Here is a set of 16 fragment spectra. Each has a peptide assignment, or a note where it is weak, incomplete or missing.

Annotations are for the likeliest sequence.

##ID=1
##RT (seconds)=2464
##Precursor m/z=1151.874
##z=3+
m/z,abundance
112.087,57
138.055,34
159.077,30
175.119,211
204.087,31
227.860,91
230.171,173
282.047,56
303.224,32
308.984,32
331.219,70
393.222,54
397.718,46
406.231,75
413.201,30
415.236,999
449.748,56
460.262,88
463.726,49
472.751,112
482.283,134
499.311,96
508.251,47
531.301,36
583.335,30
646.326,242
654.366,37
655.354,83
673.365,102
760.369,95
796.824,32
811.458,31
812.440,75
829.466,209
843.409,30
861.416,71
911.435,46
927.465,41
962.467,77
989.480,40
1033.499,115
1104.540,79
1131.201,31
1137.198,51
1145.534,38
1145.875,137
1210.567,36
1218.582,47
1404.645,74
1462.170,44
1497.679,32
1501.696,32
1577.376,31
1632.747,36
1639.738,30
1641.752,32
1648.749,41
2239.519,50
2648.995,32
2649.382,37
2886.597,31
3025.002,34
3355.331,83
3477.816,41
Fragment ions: 112.087: immonium R-17; 159.077: internal-GT; 175.119: y1; 230.171: tag ion; 303.224: a1; 331.219: b1; 406.231: y8-18^2+; 415.236: y8^2+; 460.262: b2; 472.751: y9^2+; 482.283: y4-17; 499.311: y4; 531.301: b3; 583.335: y5-17; 646.326: b4; 654.366: y6-17; 760.369: b5; 811.458: y8-18; 812.440: y8-17; 829.466: y8; 843.409: b6-18; 861.416: b6; 927.465: y9-17; 962.467: b7; 1033.499: b8; 1104.540: b9; 1145.534: parent-18^3+; 1145.875: parent-17^3+; 1210.567: y29^2+; 1218.582: b10; 1501.696: y17-17
Peptide candidates:
* [+229.1629]-TEADNTTAANSGGGGVGSGTSSGGGASAN[+0.9840]GTATPARR picked at isotope +1	0.90

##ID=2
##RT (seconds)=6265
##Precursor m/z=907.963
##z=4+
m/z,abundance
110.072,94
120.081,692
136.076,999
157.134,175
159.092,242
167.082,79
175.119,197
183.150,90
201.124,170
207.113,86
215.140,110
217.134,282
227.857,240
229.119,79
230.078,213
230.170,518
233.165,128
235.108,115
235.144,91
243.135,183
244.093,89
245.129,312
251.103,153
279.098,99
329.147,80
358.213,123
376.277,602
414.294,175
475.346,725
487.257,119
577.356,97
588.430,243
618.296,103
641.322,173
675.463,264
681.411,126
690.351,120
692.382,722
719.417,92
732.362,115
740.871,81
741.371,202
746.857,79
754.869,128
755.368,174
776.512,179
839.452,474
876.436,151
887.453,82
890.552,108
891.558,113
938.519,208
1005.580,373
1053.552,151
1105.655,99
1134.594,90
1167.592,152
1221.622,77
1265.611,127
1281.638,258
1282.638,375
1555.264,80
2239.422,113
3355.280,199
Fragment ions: 120.081: immonium F; 136.076: immonium Y; 201.124: internal-SI; 207.113: internal-YA-28; 215.140: internal-IE-28; 217.134: internal-PF-28; 229.119: internal-ID; 230.078: internal-DN; 230.170: tag ion; 235.108: internal-YA; 243.135: internal-IE; 245.129: internal-PF; 251.103: internal-YD-28; 279.098: internal-YD; 329.147: internal-VDN; 358.213: internal-PFI; 376.277: y1; 414.294: b2; 475.346: y2; 487.257: internal-PFIE; 577.356: b3; 588.430: y3; 618.296: internal-PFIEM; 675.463: y4; 692.382: b4; 776.512: y5; 839.452: b5; 890.552: y6; 891.558: y6 isotope; 938.519: b6; 1005.580: y7; 1053.552: b7; 1167.592: b8; 1281.638: b9; 1282.638: b9 isotope
Peptide candidates:
* [+229.1629]-ALYDFVDNNPFIEMYAIDYVN[+0.9840]NTSIVK[+229.1629] picked at isotope +1	0.85

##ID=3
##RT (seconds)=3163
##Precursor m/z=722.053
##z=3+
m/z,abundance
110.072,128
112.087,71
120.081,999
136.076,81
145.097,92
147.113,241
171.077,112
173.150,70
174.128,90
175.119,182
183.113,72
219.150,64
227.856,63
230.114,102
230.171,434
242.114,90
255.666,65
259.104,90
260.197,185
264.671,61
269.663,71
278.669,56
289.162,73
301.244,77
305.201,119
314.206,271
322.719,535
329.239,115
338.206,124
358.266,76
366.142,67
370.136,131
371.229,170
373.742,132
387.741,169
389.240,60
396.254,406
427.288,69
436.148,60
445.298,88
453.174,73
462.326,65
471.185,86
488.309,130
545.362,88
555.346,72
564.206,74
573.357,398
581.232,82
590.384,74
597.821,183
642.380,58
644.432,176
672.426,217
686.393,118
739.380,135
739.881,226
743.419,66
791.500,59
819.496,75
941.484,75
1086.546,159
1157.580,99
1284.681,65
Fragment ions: 112.087: immonium R-17; 175.119: y1; 230.171: tag ion; 289.162: y2; 301.244: a1; 329.239: b1; 597.821: y10^2+; 686.393: b4; 739.380: y13^2+; 739.881: y13^2+ isotope; 743.419: b5; 941.484: y8
Peptide candidates:
* [+229.1629]-VIEDGPEPRPQLQGENR picked at isotope +1	0.75

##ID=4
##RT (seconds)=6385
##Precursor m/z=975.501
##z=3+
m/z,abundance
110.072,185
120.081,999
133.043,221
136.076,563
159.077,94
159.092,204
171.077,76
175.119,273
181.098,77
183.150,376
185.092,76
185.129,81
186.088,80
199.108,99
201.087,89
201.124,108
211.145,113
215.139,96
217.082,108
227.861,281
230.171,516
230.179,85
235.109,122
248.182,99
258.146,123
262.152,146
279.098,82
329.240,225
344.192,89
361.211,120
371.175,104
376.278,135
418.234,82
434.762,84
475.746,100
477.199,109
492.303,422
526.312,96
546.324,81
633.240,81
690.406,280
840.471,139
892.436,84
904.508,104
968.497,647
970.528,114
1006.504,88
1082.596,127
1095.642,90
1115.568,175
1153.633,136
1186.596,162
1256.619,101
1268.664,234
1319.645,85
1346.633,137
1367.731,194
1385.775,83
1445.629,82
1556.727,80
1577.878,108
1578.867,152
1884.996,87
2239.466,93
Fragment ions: 110.072: immonium H; 120.081: immonium F; 133.043: immonium C(cam); 136.076: immonium Y; 175.119: y1; 181.098: internal-PT-18; 183.150: internal-PI-28; 185.129: internal-AI; 199.108: internal-PT; 201.124: internal-VT; 211.145: internal-PI; 215.139: internal-TL; 230.171: tag ion; 279.098: internal-YD; 329.240: b1; 371.175: internal-C[+57.0215]PI; 477.199: internal-PTYD; 492.303: b2; 526.312: y4; 690.406: b4; 840.471: y7; 968.497: b6; 1082.596: y9; 1115.568: b7; 1153.633: y10; 1186.596: b8; 1268.664: y11; 1346.633: b9; 1367.731: y12; 1577.878: y14
Peptide candidates:
* [+229.1629]-VYPTYDFAC[+57.0215]PIVDAIENVTHTLR picked at isotope +1	0.99

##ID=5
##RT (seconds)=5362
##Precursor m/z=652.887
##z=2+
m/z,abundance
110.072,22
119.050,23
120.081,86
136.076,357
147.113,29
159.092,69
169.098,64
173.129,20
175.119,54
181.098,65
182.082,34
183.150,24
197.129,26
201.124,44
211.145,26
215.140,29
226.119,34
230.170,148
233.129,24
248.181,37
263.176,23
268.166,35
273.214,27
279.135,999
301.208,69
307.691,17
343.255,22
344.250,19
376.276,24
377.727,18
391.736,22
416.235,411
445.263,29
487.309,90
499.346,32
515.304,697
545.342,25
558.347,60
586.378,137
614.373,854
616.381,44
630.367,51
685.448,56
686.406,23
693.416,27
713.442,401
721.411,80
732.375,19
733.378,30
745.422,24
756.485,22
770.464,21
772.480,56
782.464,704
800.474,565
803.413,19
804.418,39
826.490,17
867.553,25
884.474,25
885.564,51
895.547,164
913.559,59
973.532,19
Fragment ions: 136.076: immonium Y; 173.129: internal-SL-28; 182.082: y1; 183.150: internal-LP-28; 201.124: internal-SL; 211.145: internal-LP; 230.170: tag ion; 273.214: a1; 279.135: y2; 301.208: b1; 416.235: b2; 487.309: a3; 515.304: b3; 586.378: a4; 614.373: b4; 685.448: a5; 713.442: b5; 772.480: a6; 782.464: b6-18; 800.474: b6; 885.564: a7; 895.547: b7-18; 913.559: b7
Peptide candidates:
* [+229.1629]-ADVVVSLLPY	0.99

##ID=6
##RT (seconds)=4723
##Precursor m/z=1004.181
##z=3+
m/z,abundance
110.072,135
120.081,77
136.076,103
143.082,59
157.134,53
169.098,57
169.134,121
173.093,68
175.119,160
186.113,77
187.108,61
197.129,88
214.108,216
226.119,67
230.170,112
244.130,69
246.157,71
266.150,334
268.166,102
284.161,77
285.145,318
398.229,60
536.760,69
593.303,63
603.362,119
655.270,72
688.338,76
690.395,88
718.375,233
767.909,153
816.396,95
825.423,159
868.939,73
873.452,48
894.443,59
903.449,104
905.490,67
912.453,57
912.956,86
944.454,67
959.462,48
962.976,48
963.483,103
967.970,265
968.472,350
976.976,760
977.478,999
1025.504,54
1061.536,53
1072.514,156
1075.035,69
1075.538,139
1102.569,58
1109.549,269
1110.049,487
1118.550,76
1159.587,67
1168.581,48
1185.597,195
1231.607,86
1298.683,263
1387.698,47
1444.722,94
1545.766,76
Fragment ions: 110.072: immonium H; 143.082: internal-AA; 169.098: internal-VS-18; 169.134: internal-PV-28; 173.093: internal-AT; 187.108: internal-VS; 197.129: internal-PV; 226.119: internal-ATA-18; 230.170: tag ion; 244.130: internal-ATA; 266.150: internal-PVS-18; 284.161: internal-PVS; 688.338: b4; 718.375: b10^2+; 767.909: b11^2+; 816.396: b5; 825.423: b12^2+; 868.939: b13^2+; 903.449: b14-18^2+; 912.453: b14^2+; 912.956: b14^2+ isotope; 944.454: b6; 967.970: b15-18^2+; 968.472: b15-17^2+; 976.976: b15^2+; 977.478: b15^2+ isotope; 1025.504: b16^2+; 1072.514: b7; 1075.035: b17^2+; 1075.538: b17^2+ isotope; 1109.549: b18-18^2+; 1110.049: b18-17^2+; 1118.550: b18^2+; 1168.581: b8-17; 1185.597: b8; 1298.683: b9
Peptide candidates:
* [+229.1629]-AEEEQQQLIHVDSSEPVSVLATAAAAS picked at isotope +1	0.99

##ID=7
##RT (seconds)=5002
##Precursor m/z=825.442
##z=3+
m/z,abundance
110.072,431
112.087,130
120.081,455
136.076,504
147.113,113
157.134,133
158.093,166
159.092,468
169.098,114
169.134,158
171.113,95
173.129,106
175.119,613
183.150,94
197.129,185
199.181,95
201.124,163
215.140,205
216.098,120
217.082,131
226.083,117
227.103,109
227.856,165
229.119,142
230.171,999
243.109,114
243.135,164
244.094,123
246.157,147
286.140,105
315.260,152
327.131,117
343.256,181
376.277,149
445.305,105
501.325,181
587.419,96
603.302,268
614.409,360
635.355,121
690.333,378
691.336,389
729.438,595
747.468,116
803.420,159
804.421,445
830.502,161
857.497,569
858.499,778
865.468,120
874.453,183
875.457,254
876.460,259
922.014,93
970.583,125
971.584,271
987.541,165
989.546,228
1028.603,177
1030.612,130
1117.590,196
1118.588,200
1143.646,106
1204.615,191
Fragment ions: 112.087: immonium R-17; 158.093: y1-17; 159.092: immonium W; 175.119: y1; 230.171: tag ion; 246.157: y2; 286.140: internal-GLD; 315.260: a1; 343.256: b1; 501.325: b3; 603.302: y5; 614.409: b4; 690.333: y6; 691.336: y6 isotope; 729.438: b5; 803.420: y7; 804.421: y7 isotope; 857.497: b6; 858.499: b6 isotope; 874.453: y8; 875.457: y8 isotope; 876.460: y8 2nd isotope; 970.583: b7; 971.584: b7 isotope; 987.541: y9
Peptide candidates:
* [+229.1629]-LTGLDQLGNQSELALSGWNAR picked at isotope +2	0.99

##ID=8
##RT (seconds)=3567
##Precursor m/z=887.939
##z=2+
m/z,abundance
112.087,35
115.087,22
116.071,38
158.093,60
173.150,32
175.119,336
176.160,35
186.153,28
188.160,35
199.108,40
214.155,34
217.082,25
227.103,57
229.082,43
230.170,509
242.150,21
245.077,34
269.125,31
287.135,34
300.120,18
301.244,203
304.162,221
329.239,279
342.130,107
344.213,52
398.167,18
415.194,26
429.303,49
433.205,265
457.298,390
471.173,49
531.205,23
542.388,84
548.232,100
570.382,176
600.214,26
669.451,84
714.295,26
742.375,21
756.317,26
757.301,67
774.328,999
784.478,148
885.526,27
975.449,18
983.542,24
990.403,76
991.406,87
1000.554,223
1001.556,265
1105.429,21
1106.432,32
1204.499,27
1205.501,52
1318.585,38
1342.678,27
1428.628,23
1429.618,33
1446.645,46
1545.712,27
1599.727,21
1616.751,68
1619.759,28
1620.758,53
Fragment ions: 112.087: immonium R-17; 158.093: y1-17; 175.119: y1; 199.108: internal-PE-28; 214.155: internal-QI-28; 217.082: internal-DT; 227.103: internal-PE; 230.170: tag ion; 242.150: internal-QI; 245.077: internal-ED; 287.135: y2-17; 301.244: a1; 304.162: y2; 329.239: b1; 342.130: internal-DPE; 415.194: y3-18; 429.303: a2; 433.205: y3; 457.298: b2; 471.173: internal-PEDE; 531.205: y4-17; 542.388: a3; 548.232: y4; 570.382: b3; 600.214: internal-PEDEE; 669.451: b4; 756.317: y6-18; 757.301: y6-17; 774.328: y6; 784.478: b5; 885.526: b6; 990.403: y8; 991.406: y8 isotope; 1000.554: b7; 1001.556: b7 isotope; 1105.429: y9; 1106.432: y9 isotope; 1204.499: y10; 1205.501: y10 isotope; 1428.628: y12-17
Peptide candidates:
* [+229.1629]-VQIVDTDPEDEER picked at isotope +1	0.99

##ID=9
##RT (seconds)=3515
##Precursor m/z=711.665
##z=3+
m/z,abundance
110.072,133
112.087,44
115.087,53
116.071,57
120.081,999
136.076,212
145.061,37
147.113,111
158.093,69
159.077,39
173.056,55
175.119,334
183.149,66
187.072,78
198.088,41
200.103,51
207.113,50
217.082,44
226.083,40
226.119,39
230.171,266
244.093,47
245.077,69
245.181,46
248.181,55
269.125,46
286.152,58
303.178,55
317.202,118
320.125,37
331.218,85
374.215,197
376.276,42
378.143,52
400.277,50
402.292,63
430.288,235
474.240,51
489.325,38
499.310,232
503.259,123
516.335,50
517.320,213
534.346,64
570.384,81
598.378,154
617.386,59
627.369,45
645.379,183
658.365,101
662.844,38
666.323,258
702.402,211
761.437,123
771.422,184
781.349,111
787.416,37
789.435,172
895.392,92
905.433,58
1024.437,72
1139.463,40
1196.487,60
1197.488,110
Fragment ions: 112.087: immonium R-17; 120.081: immonium F; 136.076: immonium Y; 145.061: internal-GS; 158.093: y1-17; 173.056: internal-GD; 175.119: y1; 200.103: internal-AQ; 217.082: internal-DE-28; 226.083: internal-EN-18; 230.171: tag ion; 244.093: internal-EN; 245.077: internal-DE; 286.152: y2-17; 303.178: y2; 317.202: b1; 320.125: internal-FGD; 374.215: y3; 402.292: a2; 430.288: b2; 489.325: a3; 499.310: b3-18; 503.259: y4; 517.320: b3; 617.386: a4; 627.369: b4-18; 645.379: b4; 666.323: y5; 702.402: b5; 761.437: a6; 771.422: b6-18; 781.349: y6; 789.435: b6; 895.392: y7; 1024.437: y8; 1139.463: y9; 1196.487: y10; 1197.488: y10 isotope
Peptide candidates:
* [+229.1629]-SLSQGSFGDENDYEAQR picked at isotope +1	0.99

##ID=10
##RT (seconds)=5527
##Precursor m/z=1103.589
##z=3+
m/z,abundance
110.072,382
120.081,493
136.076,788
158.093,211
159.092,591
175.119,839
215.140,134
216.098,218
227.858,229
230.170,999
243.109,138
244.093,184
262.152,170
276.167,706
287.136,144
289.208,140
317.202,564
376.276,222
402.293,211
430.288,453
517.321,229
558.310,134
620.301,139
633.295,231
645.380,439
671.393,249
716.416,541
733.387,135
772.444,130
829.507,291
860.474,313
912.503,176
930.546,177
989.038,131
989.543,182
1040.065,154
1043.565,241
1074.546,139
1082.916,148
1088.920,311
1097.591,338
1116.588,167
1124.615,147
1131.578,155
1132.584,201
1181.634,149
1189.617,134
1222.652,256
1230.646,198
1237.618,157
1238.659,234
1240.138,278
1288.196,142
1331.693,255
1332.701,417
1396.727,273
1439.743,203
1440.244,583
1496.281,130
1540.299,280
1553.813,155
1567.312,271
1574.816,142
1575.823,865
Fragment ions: 136.076: immonium Y; 158.093: y1-17; 175.119: y1; 215.140: internal-IT; 216.098: internal-SQ; 230.170: tag ion; 243.109: internal-ANG; 244.093: internal-NE; 276.167: y2; 287.136: internal-SQA; 289.208: a1; 317.202: b1; 402.293: a2; 430.288: b2; 517.321: b3; 620.301: y5; 645.380: b4; 716.416: b5; 733.387: y6; 829.507: b6; 930.546: b7; 989.038: b15^2+; 989.543: b15^2+ isotope; 1043.565: y19^2+; 1097.591: parent-17^3+; 1124.615: b18^2+; 1131.578: y11; 1132.584: y11 isotope; 1181.634: b19^2+; 1189.617: y21^2+; 1222.652: b9; 1230.646: y12; 1238.659: b21^2+; 1240.138: y22^2+; 1288.196: b22^2+; 1331.693: y13; 1332.701: y13 isotope; 1439.743: y26^2+; 1440.244: y26^2+ isotope; 1496.281: y27^2+; 1567.312: b27^2+
Peptide candidates:
* [+229.1629]-SISQAITYEIN[+0.9840]RQLETVANGGVITNETR picked at isotope +1	0.65
* [+229.1629]-SISQAITYEINRQ[+0.9840]LETVANGGVITNETR picked at isotope +1	0.25

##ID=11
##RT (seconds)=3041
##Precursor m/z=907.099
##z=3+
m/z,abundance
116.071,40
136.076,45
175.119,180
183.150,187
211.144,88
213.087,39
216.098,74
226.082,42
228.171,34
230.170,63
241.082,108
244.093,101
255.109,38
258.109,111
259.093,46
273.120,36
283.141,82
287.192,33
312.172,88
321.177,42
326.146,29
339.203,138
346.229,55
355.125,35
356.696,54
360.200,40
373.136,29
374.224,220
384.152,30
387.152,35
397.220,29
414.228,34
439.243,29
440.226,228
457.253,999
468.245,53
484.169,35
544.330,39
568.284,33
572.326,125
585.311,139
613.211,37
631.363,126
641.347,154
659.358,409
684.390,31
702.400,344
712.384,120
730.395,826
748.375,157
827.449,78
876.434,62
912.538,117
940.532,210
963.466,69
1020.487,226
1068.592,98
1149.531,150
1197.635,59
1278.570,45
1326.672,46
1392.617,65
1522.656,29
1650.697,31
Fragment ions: 136.076: immonium Y; 175.119: y1; 183.150: internal-PI-28; 211.144: internal-PI; 216.098: internal-SQ; 226.082: internal-EN-18; 230.170: tag ion; 241.082: internal-EE-18; 244.093: internal-EN; 255.109: internal-GSQ-18; 258.109: internal-QE; 259.093: internal-EE; 273.120: internal-GSQ; 283.141: internal-QPG; 287.192: b1; 339.203: internal-PIQ; 346.229: a2; 355.125: internal-EEN-18; 360.200: y3; 373.136: internal-EEN; 374.224: b2; 387.152: internal-QEE; 439.243: y4-18; 440.226: y4-17; 457.253: y4; 468.245: internal-PIQE; 544.330: a4; 568.284: y5-17; 572.326: b4; 585.311: y5; 631.363: a5; 641.347: b5-18; 659.358: b5; 702.400: a6; 712.384: b6-18; 730.395: b6; 748.375: y6; 827.449: b7; 876.434: y7; 912.538: a8; 940.532: b8; 963.466: y8; 1020.487: y9; 1068.592: b9; 1149.531: y10; 1197.635: b10; 1278.570: y11; 1326.672: b11; 1392.617: y12; 1650.697: y14
Peptide candidates:
* [+229.1629]-GSPTSAPIQEENEEGSQYQPGQR picked at isotope +1	0.99

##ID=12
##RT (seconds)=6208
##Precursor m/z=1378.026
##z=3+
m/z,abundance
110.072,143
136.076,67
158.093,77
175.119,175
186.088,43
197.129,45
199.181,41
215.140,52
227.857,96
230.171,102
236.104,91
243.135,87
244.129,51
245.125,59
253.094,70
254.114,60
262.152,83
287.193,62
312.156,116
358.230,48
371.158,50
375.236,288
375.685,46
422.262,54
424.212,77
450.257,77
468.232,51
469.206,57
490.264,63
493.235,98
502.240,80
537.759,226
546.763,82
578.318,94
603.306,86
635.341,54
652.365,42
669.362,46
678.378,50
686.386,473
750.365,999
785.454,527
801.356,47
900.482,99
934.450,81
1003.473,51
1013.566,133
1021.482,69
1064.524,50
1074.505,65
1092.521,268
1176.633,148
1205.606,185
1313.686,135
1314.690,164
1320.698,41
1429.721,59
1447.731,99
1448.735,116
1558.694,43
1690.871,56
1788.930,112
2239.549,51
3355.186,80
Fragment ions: 110.072: immonium H; 136.076: immonium Y; 158.093: y1-17; 175.119: y1; 186.088: internal-QG; 197.129: internal-VP; 215.140: internal-LE-28; 230.171: tag ion; 243.135: internal-LE; 245.125: y2-17; 253.094: internal-DH; 262.152: y2; 287.193: b1; 312.156: internal-DVP; 375.236: y3; 422.262: a2; 450.257: b2; 469.206: internal-PEQN; 490.264: y4; 578.318: b3; 635.341: b4; 669.362: y6-17; 686.386: y6; 750.365: b5; 785.454: y7; 900.482: y8; 934.450: b7; 1003.473: b8-18; 1013.566: y9; 1021.482: b8; 1064.524: a9; 1074.505: b9-18; 1092.521: b9; 1176.633: y10; 1205.606: b10; 1313.686: y11; 1314.690: y11 isotope; 1429.721: b12-18; 1447.731: b12; 1448.735: b12 isotope; 1690.871: y30^2+; 1788.930: b15
Peptide candidates:
* [+229.1629]-GYQGDPSSALLELLDPEQNANFLDHYLDVPVDLSR picked at isotope +2	0.98

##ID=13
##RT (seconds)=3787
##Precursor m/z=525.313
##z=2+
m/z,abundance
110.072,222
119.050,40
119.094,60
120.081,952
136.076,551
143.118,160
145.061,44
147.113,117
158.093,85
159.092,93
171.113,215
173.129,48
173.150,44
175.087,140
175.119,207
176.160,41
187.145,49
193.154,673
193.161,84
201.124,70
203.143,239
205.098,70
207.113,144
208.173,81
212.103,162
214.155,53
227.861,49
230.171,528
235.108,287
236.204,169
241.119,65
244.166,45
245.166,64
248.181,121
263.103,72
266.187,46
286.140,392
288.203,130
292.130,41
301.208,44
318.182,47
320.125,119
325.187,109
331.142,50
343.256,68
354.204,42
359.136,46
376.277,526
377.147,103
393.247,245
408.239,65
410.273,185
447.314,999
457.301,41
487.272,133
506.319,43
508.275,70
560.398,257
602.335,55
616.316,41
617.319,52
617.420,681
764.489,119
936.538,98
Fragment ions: 120.081: immonium F; 143.118: a2; 171.113: b2; 205.098: internal-FG; 230.171: tag ion; 235.108: internal-DF-28; 263.103: internal-DF; 286.140: b3; 318.182: internal-FGL; 320.125: internal-GDF; 376.277: y1; 377.147: internal-GDFG; 447.314: y2; 560.398: y3; 617.420: y4; 764.489: y5; 936.538: y7
Peptide candidates:
* IGDFGLAK[+229.1629]	0.99

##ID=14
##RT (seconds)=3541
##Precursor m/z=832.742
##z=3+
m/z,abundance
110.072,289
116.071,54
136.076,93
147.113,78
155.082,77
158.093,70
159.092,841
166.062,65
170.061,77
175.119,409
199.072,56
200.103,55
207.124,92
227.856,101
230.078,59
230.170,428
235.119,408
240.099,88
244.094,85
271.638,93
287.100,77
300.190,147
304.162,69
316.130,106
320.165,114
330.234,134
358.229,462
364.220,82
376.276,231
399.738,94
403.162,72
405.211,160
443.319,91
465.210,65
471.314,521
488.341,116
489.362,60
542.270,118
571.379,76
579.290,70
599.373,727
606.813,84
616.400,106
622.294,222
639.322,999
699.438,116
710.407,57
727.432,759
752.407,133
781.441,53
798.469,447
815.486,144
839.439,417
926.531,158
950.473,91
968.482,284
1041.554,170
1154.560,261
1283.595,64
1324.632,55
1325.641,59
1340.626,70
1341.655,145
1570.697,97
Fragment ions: 110.072: immonium H; 158.093: y1-17; 159.092: immonium W; 175.119: y1; 200.103: internal-QA; 207.124: internal-PH-28; 230.078: internal-DN; 230.170: tag ion; 235.119: internal-PH; 244.094: internal-QD; 271.638: y4^2+; 287.100: internal-DNG; 304.162: y2; 316.130: internal-EW; 320.165: y5^2+; 330.234: a1; 358.229: b1; 403.162: internal-WES; 405.211: y3; 443.319: a2; 465.210: internal-PHTE; 471.314: b2; 542.270: y4; 571.379: a3; 599.373: b3; 622.294: y5-17; 639.322: y5; 699.438: a4; 710.407: b4-17; 727.432: b4; 752.407: y6; 781.441: b5-17; 798.469: b5; 839.439: y7; 926.531: b6; 950.473: y8-18; 968.482: y8; 1041.554: b7; 1154.560: y9; 1283.595: y10; 1324.632: b10-17; 1325.641: b10-17 isotope; 1340.626: y11; 1341.655: b10
Peptide candidates:
* [+229.1629]-QLQQAQDNGEWESLPHTER picked at isotope +1	0.99

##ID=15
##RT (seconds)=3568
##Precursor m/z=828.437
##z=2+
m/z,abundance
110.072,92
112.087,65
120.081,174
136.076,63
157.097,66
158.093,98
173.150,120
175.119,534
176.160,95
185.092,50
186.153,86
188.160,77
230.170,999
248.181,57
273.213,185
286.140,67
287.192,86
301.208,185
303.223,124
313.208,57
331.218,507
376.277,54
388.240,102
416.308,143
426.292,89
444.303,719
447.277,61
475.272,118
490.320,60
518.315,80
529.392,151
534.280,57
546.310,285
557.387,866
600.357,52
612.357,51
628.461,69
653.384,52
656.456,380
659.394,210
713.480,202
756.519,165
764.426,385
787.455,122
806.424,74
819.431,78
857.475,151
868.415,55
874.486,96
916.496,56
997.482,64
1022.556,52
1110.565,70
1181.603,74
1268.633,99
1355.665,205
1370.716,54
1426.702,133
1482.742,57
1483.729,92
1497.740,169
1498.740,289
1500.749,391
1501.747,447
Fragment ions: 112.087: immonium R-17; 120.081: immonium F; 158.093: y1-17; 175.119: y1; 230.170: tag ion; 273.213: a1; 301.208: b1; 388.240: b2; 447.277: a3; 475.272: b3; 518.315: a4; 546.310: b4; 659.394: b5; 787.455: b6; 868.415: y7; 874.486: b7
Peptide candidates:
* [+229.1629]-ASSALQSFQTTER picked at isotope +1	0.99

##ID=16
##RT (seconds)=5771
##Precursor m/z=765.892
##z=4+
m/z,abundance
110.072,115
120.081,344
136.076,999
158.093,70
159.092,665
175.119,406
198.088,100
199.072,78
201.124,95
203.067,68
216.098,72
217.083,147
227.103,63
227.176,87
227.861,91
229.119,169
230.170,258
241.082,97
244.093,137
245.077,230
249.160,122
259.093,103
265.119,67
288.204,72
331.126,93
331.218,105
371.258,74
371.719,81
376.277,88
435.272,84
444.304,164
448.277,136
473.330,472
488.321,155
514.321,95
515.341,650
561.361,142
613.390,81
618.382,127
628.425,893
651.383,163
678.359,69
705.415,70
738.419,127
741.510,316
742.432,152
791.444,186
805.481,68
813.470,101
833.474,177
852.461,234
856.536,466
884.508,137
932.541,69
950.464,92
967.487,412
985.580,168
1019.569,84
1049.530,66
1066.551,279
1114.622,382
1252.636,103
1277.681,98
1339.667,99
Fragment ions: 136.076: immonium Y; 158.093: y1-17; 159.092: immonium W; 175.119: y1; 198.088: internal-QS-18; 201.124: internal-LS; 203.067: internal-SD; 216.098: internal-QS; 217.083: internal-DE-28; 227.176: internal-LL; 229.119: internal-LD; 230.170: tag ion; 241.082: internal-EE-18; 244.093: internal-DQ; 245.077: internal-DE; 259.093: internal-EE; 288.204: y2; 331.126: internal-SDQ; 331.218: b1; 444.304: b2; 488.321: y4; 515.341: b3; 628.425: b4; 651.383: y5; 738.419: y6; 741.510: b5; 852.461: y7; 856.536: b6; 950.464: y8-17; 967.487: y8; 985.580: b7; 1049.530: y9-17; 1066.551: y9; 1114.622: b8; 1252.636: y10; 1277.681: b9; 1339.667: y11
Peptide candidates:
* [+229.1629]-TLALLDEEYLSDQSWVDNSYSLIR picked at isotope +1	0.99

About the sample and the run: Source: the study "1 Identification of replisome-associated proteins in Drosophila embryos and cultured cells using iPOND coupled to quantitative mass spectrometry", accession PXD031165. Sample from Drosophila melanogaster. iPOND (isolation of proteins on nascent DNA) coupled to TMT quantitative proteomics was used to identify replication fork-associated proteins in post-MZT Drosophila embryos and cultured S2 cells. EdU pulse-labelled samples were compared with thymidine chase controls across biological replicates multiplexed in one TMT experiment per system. Recorded for this sample: extract: iPOND streptavidin pull-down of EdU-labelled nascent chromatin; multiplexed conditions: EdU pulse and thymidine chase replicates. The protease used was trypsin. Fragmentation was done with HCD.